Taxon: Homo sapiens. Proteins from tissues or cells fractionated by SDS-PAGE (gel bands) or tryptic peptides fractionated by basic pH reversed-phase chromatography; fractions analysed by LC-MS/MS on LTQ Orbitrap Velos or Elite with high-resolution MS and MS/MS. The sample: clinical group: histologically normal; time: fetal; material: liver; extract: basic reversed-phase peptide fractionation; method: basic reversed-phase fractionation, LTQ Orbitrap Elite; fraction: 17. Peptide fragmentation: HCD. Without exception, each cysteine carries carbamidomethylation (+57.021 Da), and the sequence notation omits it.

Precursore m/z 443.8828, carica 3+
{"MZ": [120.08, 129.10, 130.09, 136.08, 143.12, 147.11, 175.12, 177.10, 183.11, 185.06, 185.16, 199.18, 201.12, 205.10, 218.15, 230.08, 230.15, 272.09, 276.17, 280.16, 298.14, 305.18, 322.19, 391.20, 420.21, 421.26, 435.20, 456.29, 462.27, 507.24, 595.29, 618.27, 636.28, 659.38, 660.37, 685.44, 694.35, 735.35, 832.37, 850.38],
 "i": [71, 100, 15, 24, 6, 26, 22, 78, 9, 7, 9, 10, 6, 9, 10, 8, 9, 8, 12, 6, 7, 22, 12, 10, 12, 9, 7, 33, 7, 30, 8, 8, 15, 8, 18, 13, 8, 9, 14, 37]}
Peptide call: GFFKDVESDSAK (99%)
Elemental formula: C59H88N14O21 | Calculated mass: 1328.6248 Da | Mass error: +1.3 ppm | Bond coverage: 9 of 11 | Residues whose order the peaks leave open: G1-F2, F3-K4
Fragment ions: 147.11 y1; 218.15 y2; 305.18 y3; 420.21 y4; 507.24 y5; 636.28 y6; 735.35 y7; 850.38 y8; 205.10 b2; 595.29 b5; 694.35 b6; 129.10 y1-H2O; 130.09 y1-NH3; 201.12 y2-NH3; 618.27 y6-H2O; 832.37 y8-H2O; 177.10 a2; 276.17 internal FK; 391.20 internal FKD; 120.08 imm(F)